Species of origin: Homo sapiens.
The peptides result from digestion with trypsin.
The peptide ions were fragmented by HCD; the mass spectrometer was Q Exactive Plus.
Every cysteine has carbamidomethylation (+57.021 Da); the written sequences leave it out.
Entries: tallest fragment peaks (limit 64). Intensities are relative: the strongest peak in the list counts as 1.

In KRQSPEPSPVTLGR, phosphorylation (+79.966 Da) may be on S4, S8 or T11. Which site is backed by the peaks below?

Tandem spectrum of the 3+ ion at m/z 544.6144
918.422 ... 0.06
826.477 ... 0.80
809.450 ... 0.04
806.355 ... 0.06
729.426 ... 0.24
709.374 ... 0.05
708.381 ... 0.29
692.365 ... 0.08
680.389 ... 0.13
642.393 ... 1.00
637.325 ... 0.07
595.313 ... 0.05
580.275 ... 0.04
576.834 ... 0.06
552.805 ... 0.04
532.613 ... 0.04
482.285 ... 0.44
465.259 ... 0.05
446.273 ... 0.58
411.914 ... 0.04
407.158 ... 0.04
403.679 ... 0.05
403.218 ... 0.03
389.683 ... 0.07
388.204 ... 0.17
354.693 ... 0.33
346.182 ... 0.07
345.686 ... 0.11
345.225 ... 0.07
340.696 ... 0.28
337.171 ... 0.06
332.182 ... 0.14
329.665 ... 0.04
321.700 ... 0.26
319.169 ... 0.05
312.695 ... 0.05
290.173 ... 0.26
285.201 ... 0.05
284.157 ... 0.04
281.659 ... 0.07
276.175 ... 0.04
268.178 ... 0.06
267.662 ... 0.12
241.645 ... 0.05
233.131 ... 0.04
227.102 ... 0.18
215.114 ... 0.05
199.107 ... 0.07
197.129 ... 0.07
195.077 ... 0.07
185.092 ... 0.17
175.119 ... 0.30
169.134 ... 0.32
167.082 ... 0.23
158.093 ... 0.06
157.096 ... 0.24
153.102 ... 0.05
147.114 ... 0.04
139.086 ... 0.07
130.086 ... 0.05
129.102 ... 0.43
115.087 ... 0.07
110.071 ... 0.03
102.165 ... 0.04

Evidence: y7 at 729.426, b6 at 806.355 and y8 at 826.477. Fits S4. Does not fit S8. The modification must be on S4, not on T11, to fit y4 at 446.273, y6 at 642.393 and y8 at 826.477. Site = S4; peptide = KRQS[Phospho]PEPSPVTLGR.

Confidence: very high
Peaks accounted for: 157.096: internal-PS-CO, 158.093: y1-NH3, 167.082: internal-PS-H2O, 169.134: internal-PV-CO, 175.119: y1, 185.092: internal-PS, 197.129: internal-PV, 199.107: internal-PE-CO, 215.114: y2-NH3, 227.102: internal-PE, 241.645: b4-H3PO4^2+, 268.178: b2-NH3, 285.201: b2, 290.173: b5-H3PO4^2+, 312.695: y6-H2O^2+, 321.700: y6^2+, 345.225: y3, 354.693: b6-H3PO4^2+, 403.218: b7-H3PO4^2+, 403.679: b6^2+, 446.273: y4, 482.285: b4-H3PO4, 595.313: b11-H3PO4^2+, 642.393: y6, 708.381: b6-H3PO4, 729.426: y7, 806.355: b6, 809.450: y8-NH3, 826.477: y8